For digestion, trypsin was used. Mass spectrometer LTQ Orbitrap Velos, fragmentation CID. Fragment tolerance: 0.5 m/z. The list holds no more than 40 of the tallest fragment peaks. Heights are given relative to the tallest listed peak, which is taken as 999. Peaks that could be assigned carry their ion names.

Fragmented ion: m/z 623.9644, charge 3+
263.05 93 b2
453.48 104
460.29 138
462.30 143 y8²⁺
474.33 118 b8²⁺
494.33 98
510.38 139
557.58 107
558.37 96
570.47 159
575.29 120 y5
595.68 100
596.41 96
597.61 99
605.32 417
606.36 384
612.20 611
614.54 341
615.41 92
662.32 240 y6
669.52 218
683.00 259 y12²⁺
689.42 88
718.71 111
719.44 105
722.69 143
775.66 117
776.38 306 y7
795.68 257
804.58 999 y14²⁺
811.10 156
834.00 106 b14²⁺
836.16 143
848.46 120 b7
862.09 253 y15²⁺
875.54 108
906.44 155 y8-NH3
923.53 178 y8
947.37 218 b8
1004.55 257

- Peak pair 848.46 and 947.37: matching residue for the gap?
  The distance between the peaks is 98.91, which fits the residue mass of valine (V), 99.07.

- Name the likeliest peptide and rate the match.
  FDGWDKVVFNSQQDGK
ID confidence: very high, 99%